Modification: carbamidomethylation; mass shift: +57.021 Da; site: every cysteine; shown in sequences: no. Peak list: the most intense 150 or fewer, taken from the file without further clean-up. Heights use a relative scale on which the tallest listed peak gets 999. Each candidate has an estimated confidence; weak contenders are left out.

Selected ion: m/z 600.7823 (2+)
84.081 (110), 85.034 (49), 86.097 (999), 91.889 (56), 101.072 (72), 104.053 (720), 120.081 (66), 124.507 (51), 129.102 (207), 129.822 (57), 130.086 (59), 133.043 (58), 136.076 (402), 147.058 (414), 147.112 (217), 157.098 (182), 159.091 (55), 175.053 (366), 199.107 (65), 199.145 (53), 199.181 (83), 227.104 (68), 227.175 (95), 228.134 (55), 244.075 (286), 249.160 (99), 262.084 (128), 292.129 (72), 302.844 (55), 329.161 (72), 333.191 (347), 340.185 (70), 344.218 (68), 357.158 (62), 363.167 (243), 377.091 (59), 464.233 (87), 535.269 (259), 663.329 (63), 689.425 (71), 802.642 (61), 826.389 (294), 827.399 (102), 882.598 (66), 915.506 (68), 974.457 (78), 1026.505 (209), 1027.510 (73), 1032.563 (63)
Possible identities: {"(carb)-MSIYQAMWK": "99%"}
PTMs: carbamylation on the N-terminus
Calculated monoisotopic mass: 1199.5467 Da
Backbone bonds with an ion: 8 of 8
Organism: Homo sapiens
Precursor neutral mass: 1199.550 Da
Order not fixed by the main ion series: none
Assigned peaks:
y1: 147.112
y2: 333.191
y3: 464.233
y4: 535.269
y5: 663.329
y6: 826.389
y8: 1026.505
b1: 175.053
b2: 262.084
y1-18: 129.102
y1-17: 130.086
b2-18: 244.075
b3-18: 357.158
a1: 147.058
YQ internal: 292.129
YQA internal: 363.167
immonium K-17: 84.081
immonium L/I: 86.097
immonium Q: 101.072
immonium M: 104.053
immonium Y: 136.076
immonium W: 159.091
y6 13C: 827.399
y8 13C: 1027.510

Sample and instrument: Sample from Homo sapiens. The sample: material: cultured cells; fraction: HILIC fraction 8. The proteins were cleaved with trypsin. Fragmented using HCD.